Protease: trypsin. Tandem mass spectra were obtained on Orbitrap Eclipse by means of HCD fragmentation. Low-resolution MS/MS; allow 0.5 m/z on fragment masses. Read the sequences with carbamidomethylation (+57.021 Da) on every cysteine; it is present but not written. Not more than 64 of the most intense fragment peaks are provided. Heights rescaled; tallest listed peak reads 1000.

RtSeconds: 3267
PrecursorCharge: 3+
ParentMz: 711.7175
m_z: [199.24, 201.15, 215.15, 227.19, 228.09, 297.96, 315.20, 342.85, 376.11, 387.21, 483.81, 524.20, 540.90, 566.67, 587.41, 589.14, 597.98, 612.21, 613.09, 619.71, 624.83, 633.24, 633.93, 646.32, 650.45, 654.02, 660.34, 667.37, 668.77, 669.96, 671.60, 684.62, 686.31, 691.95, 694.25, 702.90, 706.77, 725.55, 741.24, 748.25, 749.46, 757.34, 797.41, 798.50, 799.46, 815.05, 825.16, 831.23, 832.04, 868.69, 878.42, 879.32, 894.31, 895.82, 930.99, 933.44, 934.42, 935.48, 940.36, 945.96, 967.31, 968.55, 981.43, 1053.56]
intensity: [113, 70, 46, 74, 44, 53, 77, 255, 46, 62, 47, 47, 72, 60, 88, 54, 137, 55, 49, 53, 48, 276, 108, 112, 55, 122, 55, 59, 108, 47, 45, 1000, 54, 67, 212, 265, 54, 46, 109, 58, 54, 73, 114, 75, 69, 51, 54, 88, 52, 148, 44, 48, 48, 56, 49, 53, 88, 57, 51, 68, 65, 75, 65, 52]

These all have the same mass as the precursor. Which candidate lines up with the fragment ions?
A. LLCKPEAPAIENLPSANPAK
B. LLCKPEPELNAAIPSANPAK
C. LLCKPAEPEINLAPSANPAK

The answer is B, LLCKPEPELNAAIPSANPAK. For the b and y ions, the match counts are 13 for A, 19 for B and 12 for C.

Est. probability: 0.99
Fragment assignments: 315.20 y3+; 587.41 y6+; 684.62 y7+; 342.85 y7++; 797.41 y8+; 868.69 y9+; 1053.56 y11+; 227.19 b2+; 387.21 b3+; 741.24 b6+; 597.98 b10++; 633.24 b11++; 668.77 b12++; 725.55 b13++; 201.15 y2-NH3+; 667.37 y7-NH3+; 199.24 a2+; 798.50 y8+ isotope